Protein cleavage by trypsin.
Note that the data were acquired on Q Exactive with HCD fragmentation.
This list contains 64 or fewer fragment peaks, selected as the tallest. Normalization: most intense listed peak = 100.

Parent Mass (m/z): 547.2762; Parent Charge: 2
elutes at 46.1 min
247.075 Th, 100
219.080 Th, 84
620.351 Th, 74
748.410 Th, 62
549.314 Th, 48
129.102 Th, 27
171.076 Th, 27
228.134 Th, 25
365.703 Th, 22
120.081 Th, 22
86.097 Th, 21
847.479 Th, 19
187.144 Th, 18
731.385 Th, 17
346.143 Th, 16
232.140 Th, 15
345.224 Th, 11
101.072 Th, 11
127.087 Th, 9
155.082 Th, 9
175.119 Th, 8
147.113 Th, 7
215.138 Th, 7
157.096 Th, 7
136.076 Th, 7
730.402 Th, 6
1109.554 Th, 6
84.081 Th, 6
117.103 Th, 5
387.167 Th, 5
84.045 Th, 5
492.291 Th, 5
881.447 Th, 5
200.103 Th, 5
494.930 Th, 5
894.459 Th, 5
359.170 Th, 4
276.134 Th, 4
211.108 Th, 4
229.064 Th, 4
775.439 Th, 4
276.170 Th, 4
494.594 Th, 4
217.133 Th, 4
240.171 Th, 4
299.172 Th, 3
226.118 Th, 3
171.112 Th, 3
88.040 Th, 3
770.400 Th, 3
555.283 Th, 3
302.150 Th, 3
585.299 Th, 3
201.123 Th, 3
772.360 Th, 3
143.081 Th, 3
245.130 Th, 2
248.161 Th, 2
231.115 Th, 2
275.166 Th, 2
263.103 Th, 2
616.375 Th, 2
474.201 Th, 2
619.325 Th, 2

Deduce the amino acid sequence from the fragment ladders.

Neutral precursor mass: 1092.538 Da, from m/z 547.2762 at charge 2+.

From a start of water plus a proton (19.018), the y ions read from the C-terminal end:
y1 175.119: +156.101 = R
y2 232.140: +57.021 = G
y3 345.224: +113.084 = L/I
y4 492.291: +147.067 = F
y5 549.314: +57.023 = G
y6 620.351: +71.037 = A
y7 748.410: +128.059 = Q
y8 847.479: +99.069 = V
Remaining mass between the last y ion and MH+: 246.07 = a gap consistent with D + M

From a start of one proton (1.007), the b ions read from the N-terminal end:
b2 247.075: +246.068 = a gap consistent with D + M
b3 346.143: +99.068 = V
b4 474.201: +128.058 = Q

That gives <246.068>VQAGFLGR; these steps do not settle the rest. Mass does not tell L from I, so L stands for either.

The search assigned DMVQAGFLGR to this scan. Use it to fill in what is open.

DM weighs 246.067, for the gap of 246.068.
The peptide's calculated mass is 1092.539 Da.

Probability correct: 99%
Fragment ions: 84.045 is Imm-Q-NH3 | 86.097 is Imm-L/I | 88.040 is a1 | 101.072 is Imm-Q | 120.081 is Imm-F | 171.112 is int LG | 175.119 is y1 | 200.103 is int QA | 219.080 is a2 | 228.134 is int VQ | 229.064 is b2-H2O | 231.115 is int MV | 232.140 is y2 | 247.075 is b2 | 276.134 is int AGF | 299.172 is int VQA | 345.224 is y3 | 346.143 is b3 | 474.201 is b4 | 492.291 is y4 | 549.314 is y5 | 620.351 is y6 | 731.385 is y7-NH3 | 748.410 is y7 | 847.479 is y8